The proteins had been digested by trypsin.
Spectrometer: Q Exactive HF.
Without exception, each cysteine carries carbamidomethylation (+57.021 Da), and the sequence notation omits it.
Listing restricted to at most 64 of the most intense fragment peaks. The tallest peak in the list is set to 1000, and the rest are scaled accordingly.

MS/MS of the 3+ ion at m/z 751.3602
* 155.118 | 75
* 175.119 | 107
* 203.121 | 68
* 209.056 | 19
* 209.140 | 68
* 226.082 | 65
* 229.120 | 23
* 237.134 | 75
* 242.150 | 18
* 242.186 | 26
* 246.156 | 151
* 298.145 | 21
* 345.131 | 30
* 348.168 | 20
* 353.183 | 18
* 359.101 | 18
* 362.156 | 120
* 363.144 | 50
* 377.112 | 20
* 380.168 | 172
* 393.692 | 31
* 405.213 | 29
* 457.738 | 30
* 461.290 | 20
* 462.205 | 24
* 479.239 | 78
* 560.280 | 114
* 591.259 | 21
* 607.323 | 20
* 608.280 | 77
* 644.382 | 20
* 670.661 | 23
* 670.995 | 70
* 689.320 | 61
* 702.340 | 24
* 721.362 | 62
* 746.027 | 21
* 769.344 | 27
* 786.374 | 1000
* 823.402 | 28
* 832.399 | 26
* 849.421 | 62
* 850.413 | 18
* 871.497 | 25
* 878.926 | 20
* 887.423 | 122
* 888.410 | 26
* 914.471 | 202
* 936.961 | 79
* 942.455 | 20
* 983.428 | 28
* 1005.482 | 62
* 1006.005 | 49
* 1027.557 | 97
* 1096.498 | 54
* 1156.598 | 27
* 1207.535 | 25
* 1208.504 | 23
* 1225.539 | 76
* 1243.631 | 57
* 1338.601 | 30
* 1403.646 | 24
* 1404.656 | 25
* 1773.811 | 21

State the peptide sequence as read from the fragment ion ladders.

Precursor m/z = 751.3602, charge = 3+, neutral mass = 2251.059 Da.

y series, read from the C-terminus, starting from water plus a proton (19.018):
y1 175.119: +156.101 = R
y2 246.156: +71.037 = A
y? 560.280: +314.124 = possibly Q + W
y? 689.320: +129.040 = E
y? 786.374: +97.054 = P
y? 914.471: +128.097 = K
y? 1027.557: +113.086 = L/I
y? 1156.598: +129.041 = E
y? 1243.631: +87.033 = S
y? 1403.646: +160.015 = C(+57.02)
Between the last y ion and the whole peptide (MH+): 848.42 = a stretch of undetermined residues

The b ions, taken from the N-terminus, build up from a proton (1.007):
b? 380.168: +379.161 = a stretch of undetermined residues
b? 479.239: +99.071 = V
b? 608.280: +129.041 = E
b? 721.362: +113.082 = L/I
b? 849.421: +128.059 = Q
b? 1096.498: +247.077 = possibly C(+57.02) + S
b? 1225.539: +129.041 = E

From these steps alone: <379.161>VELQCSELKPE<314.124>AR. Each L may be isoleucine.

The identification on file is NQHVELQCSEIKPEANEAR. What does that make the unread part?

379.161 = NQH (calculated 379.160)
314.124 = ANE (calculated 314.123)
Calculated mass 2251.065 Da; observed 2251.059 Da.

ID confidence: 99%
Fragment assignments:
| m/z | ion |
|---|---|
| 175.119 | y1 |
| 209.140 | internal-HV-CO |
| 226.082 | b2-NH3 |
| 229.120 | internal-VE |
| 237.134 | internal-HV |
| 242.150 | internal-LQ |
| 242.186 | internal-IK |
| 246.156 | y2 |
| 359.101 | internal-CSE-H2O |
| 362.156 | b3-H2O |
| 363.144 | b3-NH3 |
| 377.112 | internal-CSE |
| 380.168 | b3 |
| 393.692 | y7²⁺ |
| 457.738 | y8²⁺ |
| 462.205 | b4-NH3 |
| 479.239 | b4 |
| 560.280 | y5 |
| 591.259 | b5-NH3 |
| 608.280 | b5 |
| 670.661 | y17³⁺ |
| 689.320 | y6 |
| 702.340 | y12²⁺ |
| 721.362 | b6 |
| 769.344 | y7-NH3 |
| 786.374 | y7 |
| 832.399 | b7-NH3 |
| 849.421 | b7 |
| 878.926 | y15-NH3²⁺ |
| 887.423 | y15²⁺ |
| 914.471 | y8 |
| 936.961 | y16²⁺ |
| 1005.482 | y17²⁺ |
| 1027.557 | y9 |
| 1096.498 | b9 |
| 1156.598 | y10 |
| 1208.504 | b10-NH3 |
| 1225.539 | b10 |
| 1243.631 | y11 |
| 1338.601 | b11 |
| 1403.646 | y12 |
| 1404.656 | y12+i |